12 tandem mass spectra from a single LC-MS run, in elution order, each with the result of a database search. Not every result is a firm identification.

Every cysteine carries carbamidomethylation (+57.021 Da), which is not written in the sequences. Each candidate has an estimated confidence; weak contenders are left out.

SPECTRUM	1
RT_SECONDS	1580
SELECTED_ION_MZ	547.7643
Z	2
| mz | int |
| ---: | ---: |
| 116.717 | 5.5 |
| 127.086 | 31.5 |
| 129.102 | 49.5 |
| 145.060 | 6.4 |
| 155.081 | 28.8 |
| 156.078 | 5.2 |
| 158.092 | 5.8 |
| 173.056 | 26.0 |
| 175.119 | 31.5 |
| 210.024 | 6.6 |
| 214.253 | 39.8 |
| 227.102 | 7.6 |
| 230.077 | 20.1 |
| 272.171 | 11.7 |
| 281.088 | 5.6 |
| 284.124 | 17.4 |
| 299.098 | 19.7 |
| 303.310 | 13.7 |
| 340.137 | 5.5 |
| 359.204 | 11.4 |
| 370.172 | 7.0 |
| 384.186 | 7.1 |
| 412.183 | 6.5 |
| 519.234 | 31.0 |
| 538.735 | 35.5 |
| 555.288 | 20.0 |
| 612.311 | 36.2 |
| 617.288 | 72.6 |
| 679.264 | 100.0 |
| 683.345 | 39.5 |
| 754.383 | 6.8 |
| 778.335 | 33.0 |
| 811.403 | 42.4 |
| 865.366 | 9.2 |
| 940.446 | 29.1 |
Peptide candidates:
1. GPEGAAGPPGQ[Deamidated]R | probable, 95%
Formula: C45H71N15O17 | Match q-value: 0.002 | Neutral mass: 1093.514 Da
Annotated peaks: 811.403 = y9+ | 683.345 = y7+ | 612.311 = y6+ | 127.086 = a2+ | 175.119 = y1+ | 940.446 = y10+ | 155.081 = b2+ | 555.288 = y5+ | 284.124 = b3+ | 384.186 = a5+ | 754.383 = y8+ | 412.183 = b5+ | 158.092 = y1-NH3+

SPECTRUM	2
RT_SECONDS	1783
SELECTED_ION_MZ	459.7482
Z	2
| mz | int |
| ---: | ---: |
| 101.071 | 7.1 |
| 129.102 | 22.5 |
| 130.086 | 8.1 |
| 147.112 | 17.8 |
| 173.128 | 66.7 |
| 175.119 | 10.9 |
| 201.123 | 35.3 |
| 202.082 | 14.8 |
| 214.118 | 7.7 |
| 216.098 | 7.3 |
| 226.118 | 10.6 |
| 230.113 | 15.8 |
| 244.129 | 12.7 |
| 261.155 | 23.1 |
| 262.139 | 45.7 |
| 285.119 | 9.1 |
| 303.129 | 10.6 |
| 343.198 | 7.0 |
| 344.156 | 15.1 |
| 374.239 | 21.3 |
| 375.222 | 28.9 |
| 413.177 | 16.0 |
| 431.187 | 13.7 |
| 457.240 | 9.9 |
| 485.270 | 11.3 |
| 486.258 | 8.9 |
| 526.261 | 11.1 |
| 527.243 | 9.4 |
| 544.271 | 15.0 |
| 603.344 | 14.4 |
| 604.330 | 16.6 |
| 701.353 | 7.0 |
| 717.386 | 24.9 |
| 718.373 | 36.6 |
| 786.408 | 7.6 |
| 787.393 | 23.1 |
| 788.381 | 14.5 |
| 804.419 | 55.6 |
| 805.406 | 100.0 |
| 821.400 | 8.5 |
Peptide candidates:
1. ISNTQLN[Deamidated]K | favoured, 80%
2. ISN[Deamidated]TQLNK | outside chance, 5%
3. ISNTQ[Deamidated]LNK | outside chance, 5%
The doubt is over which residue is modified.
Neutral mass: 917.482 Da
Annotated peaks under the best match: 805.406 = y7+ | 173.128 = a2+ | 262.139 = y2+ | 718.373 = y6+ | 201.123 = b2+ | 375.222 = y3+ | 787.393 = y7-H2O+ | 129.102 = y1-H2O+ | 147.112 = y1+ | 604.330 = y5+ | 230.113 = int. TQ | 344.156 = int. NTQ | 544.271 = b5+ | 202.082 = int. SN | 788.381 = y7-NH3+ | 431.187 = int. SNTQ | 244.129 = y2-H2O+ | 485.270 = y4-H2O+ | 526.261 = b5-H2O+ | 303.129 = int. SNT | 457.240 = int. NTQL | 527.243 = b5-NH3+ | 285.119 = int. SNT-H2O | 486.258 = y4-NH3+ | 130.086 = y1-NH3+ | 216.098 = int. NT | 101.071 = Q immonium | 343.198 = int. TQL

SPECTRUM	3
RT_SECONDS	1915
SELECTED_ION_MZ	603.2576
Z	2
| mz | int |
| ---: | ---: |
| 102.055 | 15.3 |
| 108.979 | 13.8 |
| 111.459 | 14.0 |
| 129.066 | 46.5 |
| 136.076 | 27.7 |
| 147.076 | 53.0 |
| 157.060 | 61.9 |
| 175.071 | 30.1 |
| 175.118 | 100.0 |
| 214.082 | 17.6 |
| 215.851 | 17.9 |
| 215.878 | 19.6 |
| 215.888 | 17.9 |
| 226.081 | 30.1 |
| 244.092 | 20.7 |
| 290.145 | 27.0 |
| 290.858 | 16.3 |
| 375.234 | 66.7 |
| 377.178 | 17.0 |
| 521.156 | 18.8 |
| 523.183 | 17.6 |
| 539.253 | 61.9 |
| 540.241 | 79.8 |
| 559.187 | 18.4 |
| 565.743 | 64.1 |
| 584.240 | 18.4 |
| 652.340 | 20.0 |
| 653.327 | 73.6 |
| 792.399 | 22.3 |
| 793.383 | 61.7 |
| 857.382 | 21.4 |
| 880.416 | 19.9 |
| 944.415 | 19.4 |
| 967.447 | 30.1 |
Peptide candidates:
1. SSSSGM[Oxidation]IYSN[Deamidated]R | secure, 99%
Formula: C47H76N14O21S | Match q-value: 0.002 | Neutral mass: 1204.501 Da
Annotated peaks: 175.118 = y1+ | 540.241 = y4+ | 653.327 = y5+ | 157.060 = b2-H2O+ | 793.383 = y7-CH4SO+ | 147.076 = a2+ | 175.071 = b2+ | 967.447 = y9-CH4SO+ | 136.076 = Y immonium | 290.145 = y2+ | 857.382 = y7+ | 244.092 = b3-H2O+ | 880.416 = y8-CH4SO+ | 944.415 = y8+ | 377.178 = y3+

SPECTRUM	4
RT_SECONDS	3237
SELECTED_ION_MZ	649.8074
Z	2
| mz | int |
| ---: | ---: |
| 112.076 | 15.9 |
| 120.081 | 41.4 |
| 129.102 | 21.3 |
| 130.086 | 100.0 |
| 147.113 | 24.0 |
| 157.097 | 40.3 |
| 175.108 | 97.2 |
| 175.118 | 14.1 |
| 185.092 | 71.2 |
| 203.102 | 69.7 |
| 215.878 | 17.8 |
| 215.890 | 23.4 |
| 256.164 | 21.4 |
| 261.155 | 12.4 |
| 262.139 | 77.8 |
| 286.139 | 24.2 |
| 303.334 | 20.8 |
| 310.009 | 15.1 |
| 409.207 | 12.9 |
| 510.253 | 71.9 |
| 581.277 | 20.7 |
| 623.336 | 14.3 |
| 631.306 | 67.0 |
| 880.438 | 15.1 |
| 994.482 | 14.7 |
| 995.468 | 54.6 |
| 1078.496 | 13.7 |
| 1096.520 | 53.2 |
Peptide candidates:
1. TTTN[Deamidated]EQITFN[Deamidated]K | secure, 98%
Formula: C55H87N13O23 | Neutral mass: 1297.600 Da
Annotated peaks: 130.086 = y1-NH3+ | 175.108 = a2+ | 262.139 = y2+ | 510.253 = y4+ | 185.092 = b2-H2O+ | 203.102 = b2+ | 995.468 = y8+ | 1096.520 = y9+ | 120.081 = F immonium | 286.139 = b3-H2O+ | 147.113 = y1+ | 129.102 = y1-H2O+ | 880.438 = y7+ | 623.336 = y5+ | 1078.496 = y9-H2O+ | 409.207 = y3+

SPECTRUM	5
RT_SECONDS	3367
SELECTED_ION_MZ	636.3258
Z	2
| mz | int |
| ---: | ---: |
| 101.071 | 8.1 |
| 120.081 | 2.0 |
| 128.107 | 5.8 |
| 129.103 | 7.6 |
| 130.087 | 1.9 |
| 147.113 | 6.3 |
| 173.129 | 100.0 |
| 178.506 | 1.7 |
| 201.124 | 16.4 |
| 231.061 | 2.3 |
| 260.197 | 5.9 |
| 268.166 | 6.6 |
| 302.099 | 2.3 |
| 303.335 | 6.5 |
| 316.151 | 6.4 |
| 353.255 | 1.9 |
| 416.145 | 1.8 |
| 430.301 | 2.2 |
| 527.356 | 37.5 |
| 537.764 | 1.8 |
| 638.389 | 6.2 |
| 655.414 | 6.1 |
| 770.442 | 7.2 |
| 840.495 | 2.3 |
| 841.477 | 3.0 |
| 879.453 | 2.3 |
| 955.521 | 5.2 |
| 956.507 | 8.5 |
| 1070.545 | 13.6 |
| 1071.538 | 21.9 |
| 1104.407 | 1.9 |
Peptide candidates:
1. TVDN[Deamidated]AN[Deamidated]QPGLLK | secure, 98%
Formula: C54H90N14O21 | Neutral mass: 1270.637 Da
Annotated peaks: 173.129 = a2+ | 527.356 = y5+ | 1071.538 = y10+ | 201.124 = b2+ | 956.507 = y9+ | 101.071 = Q immonium | 129.103 = y1-H2O+ | 770.442 = y7+ | 268.166 = int. PGL | 316.151 = b3+ | 147.113 = y1+ | 638.389 = y6-NH3+ | 655.414 = y6+ | 260.197 = y2+ | 841.477 = y8+ | 231.061 = int. DN[Deamidated] | 302.099 = int. DN[Deamidated]A | 430.301 = y4+ | 130.087 = y1-NH3+

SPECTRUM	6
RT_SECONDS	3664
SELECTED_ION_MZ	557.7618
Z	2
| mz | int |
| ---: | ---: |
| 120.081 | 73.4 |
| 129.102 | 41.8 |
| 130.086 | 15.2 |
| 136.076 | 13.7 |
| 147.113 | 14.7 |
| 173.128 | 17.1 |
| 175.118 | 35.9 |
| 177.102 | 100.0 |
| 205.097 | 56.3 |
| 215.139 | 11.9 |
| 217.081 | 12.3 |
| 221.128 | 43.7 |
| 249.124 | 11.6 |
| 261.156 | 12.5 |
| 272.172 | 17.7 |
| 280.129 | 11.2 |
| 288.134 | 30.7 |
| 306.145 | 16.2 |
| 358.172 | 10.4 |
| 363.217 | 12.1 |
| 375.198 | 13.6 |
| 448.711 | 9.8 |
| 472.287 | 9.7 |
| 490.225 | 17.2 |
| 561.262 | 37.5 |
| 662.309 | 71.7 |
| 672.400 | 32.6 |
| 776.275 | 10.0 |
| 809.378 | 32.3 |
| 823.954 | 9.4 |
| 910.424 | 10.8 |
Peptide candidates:
1. GFTFTAN[Deamidated]NNK | probable, 95%
Formula: C49H71N13O17 | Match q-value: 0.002 | Neutral mass: 1113.509 Da
Annotated peaks: 177.102 = a2+ | 120.081 = F immonium | 662.309 = y6+ | 205.097 = b2+ | 221.128 = int. FT-CO | 129.102 = y1-H2O+ | 561.262 = y5+ | 809.378 = y7+ | 288.134 = b3-H2O+ | 490.225 = y4+ | 306.145 = b3+ | 130.086 = y1-NH3+ | 147.113 = y1+ | 375.198 = y3+ | 261.156 = y2+ | 249.124 = int. FT | 910.424 = y8+ | 358.172 = y3-NH3+

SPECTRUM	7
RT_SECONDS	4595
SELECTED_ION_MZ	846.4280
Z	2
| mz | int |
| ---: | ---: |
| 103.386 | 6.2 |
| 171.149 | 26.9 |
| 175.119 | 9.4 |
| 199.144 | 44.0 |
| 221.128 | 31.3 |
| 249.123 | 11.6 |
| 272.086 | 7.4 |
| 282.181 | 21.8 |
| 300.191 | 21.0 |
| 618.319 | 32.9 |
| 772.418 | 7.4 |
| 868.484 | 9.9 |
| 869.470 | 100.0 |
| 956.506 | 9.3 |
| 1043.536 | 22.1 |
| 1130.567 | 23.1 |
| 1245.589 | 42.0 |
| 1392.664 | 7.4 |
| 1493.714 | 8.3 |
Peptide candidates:
1. VVTFN[Deamidated]SSSPPTAN[Deamidated]QLK | favoured, 80%
2. VVTFN[Deamidated]SSSPPTANQ[Deamidated]LK | outside chance, 20%
The doubt is over which residue is modified.
Neutral mass: 1690.841 Da
Annotated peaks under the best match: 869.470 = y8+ | 199.144 = b2+ | 1245.589 = y12+ | 221.128 = int. TF-CO | 171.149 = a2+ | 1130.567 = y11+ | 1043.536 = y10+ | 282.181 = b3-H2O+ | 300.191 = b3+ | 249.123 = int. TF | 956.506 = y9+ | 1493.714 = y14+ | 1392.664 = y13+ | 772.418 = y7+

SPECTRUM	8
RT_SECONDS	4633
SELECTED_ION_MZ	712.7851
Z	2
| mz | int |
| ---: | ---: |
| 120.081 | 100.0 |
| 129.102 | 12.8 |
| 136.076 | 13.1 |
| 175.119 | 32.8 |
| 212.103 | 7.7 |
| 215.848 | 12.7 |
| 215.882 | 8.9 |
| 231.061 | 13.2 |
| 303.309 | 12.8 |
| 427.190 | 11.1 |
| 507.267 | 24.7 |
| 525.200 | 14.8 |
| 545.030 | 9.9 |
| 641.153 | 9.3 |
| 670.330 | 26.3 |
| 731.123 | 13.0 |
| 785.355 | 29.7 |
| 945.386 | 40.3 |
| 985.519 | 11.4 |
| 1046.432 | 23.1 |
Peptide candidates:
1. DDFTCDYGFQR selected as M+1 | secure, 99%
Formula: C61H82N16O22S | Neutral mass: 1423.556 Da (M+1 peak)
Annotated peaks: 120.081 = F immonium | 945.386 = y7+ | 175.119 = y1+ | 785.355 = y6+ | 670.330 = y5+ | 507.267 = y4+ | 1046.432 = y8+ | 231.061 = b2+ | 136.076 = Y immonium

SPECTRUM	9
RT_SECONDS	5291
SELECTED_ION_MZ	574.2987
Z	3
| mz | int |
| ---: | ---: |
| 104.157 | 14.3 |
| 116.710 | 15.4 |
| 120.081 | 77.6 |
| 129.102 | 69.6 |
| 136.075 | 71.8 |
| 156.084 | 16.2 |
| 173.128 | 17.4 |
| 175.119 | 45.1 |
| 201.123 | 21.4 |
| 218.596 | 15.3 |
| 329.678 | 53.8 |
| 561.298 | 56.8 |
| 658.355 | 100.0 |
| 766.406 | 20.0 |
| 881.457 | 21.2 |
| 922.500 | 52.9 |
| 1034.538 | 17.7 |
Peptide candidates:
1. LRSPGFPGSYPPSTTR selected as M+1 | probable, 90%
Formula: C77H118N22O23 | Neutral mass: 1719.874 Da (M+1 peak)
Annotated peaks: 658.355 = b6+ | 120.081 = F immonium | 136.075 = Y immonium | 561.298 = y5+ | 329.678 = y6++ | 175.119 = y1+ | 881.457 = b9-H2O+

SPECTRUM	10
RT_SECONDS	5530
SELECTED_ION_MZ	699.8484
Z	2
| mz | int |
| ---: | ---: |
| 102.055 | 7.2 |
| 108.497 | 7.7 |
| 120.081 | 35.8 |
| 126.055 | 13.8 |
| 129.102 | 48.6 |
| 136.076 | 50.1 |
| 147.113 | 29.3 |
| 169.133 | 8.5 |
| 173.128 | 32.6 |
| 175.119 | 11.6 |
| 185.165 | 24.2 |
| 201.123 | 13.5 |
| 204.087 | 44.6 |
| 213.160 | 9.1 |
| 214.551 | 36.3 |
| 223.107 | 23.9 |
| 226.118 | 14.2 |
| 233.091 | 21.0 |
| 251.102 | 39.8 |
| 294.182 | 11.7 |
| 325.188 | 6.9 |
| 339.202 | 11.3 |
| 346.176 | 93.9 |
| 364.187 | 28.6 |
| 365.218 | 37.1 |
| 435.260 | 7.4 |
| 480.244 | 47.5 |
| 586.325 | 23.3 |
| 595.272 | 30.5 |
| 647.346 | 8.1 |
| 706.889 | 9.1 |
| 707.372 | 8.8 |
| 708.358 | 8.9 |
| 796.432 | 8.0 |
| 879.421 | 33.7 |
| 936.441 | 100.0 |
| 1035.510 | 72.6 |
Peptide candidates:
1. YSIVGGN[Deamidated]INN[Deamidated]AFK | uncertain, 60%
2. YSIVGGNIN[Deamidated]N[Deamidated]AFK | outside chance, 35%
The doubt is over which residue is modified.
Neutral mass: 1397.682 Da
Annotated peaks under the best match: 936.441 = y9+ | 346.176 = b3-H2O+ | 1035.510 = y10+ | 136.076 = Y immonium | 129.102 = y1-H2O+ | 480.244 = y4+ | 251.102 = b2+ | 365.218 = y3+ | 120.081 = F immonium | 879.421 = y8+ | 173.128 = int. SI-CO | 147.113 = y1+ | 364.187 = b3+ | 185.165 = int. IV-CO | 223.107 = a2+ | 233.091 = b2-H2O+ | 201.123 = int. SI | 294.182 = y2+ | 213.160 = int. IV | 707.372 = y6+

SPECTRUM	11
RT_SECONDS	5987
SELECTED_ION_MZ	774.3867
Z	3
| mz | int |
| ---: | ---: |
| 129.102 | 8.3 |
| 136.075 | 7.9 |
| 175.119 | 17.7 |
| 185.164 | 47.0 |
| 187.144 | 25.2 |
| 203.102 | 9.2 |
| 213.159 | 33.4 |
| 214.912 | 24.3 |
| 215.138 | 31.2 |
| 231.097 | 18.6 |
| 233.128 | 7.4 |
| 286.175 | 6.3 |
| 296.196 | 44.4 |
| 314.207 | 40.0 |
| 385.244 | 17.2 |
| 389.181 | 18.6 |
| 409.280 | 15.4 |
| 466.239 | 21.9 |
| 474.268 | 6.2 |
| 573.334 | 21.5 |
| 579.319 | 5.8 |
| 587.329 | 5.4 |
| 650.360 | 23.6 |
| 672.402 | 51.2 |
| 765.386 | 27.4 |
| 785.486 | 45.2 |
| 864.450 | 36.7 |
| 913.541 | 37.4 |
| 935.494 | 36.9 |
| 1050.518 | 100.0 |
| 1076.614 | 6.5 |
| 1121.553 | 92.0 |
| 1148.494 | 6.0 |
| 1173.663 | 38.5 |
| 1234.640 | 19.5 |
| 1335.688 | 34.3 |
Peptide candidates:
1. TELKM[Oxidation]N[Deamidated]N[Deamidated]GNQPYQIVVEAVR | uncertain, 40%
2. TELKM[Oxidation]NN[Deamidated]GN[Deamidated]QPYQIVVEAVR | outside chance, 25%
3. TELKM[Oxidation]NN[Deamidated]GNQ[Deamidated]PYQIVVEAVR | outside chance, 10%
4. TELKM[Oxidation]N[Deamidated]NGN[Deamidated]QPYQIVVEAVR | outside chance, 5%
The doubt is over which residue is modified.
Neutral mass: 2320.138 Da
Annotated peaks under the best match: 672.402 = y6+ | 785.486 = y7+ | 1173.663 = y10+ | 913.541 = y8+ | 573.334 = y5+ | 389.181 = int. QPY | 231.097 = b2+ | 175.119 = y1+ | 203.102 = a2+ | 136.075 = Y immonium | 1076.614 = y9+ | 474.268 = y4+ | 1148.494 = b10+ | 587.329 = y10++

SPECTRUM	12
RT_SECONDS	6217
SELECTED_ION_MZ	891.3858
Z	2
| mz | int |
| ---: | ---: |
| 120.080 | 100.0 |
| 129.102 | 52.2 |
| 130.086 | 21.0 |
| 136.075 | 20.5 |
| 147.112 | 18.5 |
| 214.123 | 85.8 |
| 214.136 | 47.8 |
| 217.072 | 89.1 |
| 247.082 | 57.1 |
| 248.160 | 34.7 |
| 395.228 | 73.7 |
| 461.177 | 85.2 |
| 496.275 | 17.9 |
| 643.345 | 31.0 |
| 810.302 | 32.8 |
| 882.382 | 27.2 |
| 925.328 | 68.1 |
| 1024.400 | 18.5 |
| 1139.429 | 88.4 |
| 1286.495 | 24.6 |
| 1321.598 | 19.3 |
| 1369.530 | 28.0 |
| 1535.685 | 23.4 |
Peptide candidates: unassigned
Neutral mass: 1780.757 Da

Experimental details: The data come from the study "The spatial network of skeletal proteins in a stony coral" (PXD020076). Sample organism: Stylophora pistillata. Proteins were subjected to digestion with trypsin. Acquired on Q Exactive HF.